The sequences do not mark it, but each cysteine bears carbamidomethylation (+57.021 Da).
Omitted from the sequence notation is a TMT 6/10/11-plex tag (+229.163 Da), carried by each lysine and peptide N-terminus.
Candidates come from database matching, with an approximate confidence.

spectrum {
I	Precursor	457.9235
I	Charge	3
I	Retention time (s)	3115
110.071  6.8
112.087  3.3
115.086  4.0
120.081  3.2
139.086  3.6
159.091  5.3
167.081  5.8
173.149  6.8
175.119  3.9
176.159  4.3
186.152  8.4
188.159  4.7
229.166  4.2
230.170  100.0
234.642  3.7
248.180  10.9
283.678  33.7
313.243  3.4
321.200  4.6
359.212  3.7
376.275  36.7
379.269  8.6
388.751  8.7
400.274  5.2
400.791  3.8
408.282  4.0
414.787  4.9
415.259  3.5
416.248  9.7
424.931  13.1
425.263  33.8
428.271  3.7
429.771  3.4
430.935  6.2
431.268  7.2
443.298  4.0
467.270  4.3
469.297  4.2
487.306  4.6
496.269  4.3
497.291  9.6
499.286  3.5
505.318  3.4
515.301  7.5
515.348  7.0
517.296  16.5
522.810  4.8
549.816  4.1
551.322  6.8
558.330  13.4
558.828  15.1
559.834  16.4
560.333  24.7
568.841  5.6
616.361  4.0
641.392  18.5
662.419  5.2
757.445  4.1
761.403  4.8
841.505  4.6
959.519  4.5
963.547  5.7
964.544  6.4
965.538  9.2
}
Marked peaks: 112.087 [Imm-R-NH3]; 159.091 [Imm-W]; 230.170 [whole tag]; 376.275 [y1]; 416.248 [b1]; 425.263 [precursor-H3PO4^3+]; 429.771 [y6-H3PO4^2+]; 499.286 [b2-H2O]; 515.348 [y2-NH3]; 517.296 [b2]; 616.361 [b3]
Peptide call: WTVGS[Phospho]RK
Estimated confidence: 0.95
Other candidates: none found
Calculated monoisotopic mass: 1370.7477 Da
Mass error: +0.7 ppm
Matched intensity: 37%
Bonds covered: 4 of 6
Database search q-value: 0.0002
From protein: PHD finger protein 19 (PHF19, Q5T6S3)
Observed mass: 1370.749 Da
Residues whose order the peaks leave open: G4-R6

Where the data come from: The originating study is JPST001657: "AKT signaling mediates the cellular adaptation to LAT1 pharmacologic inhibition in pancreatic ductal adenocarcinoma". The sample under study is from Homo sapiens. Enzyme: trypsin. Spectrometer: Q Exactive.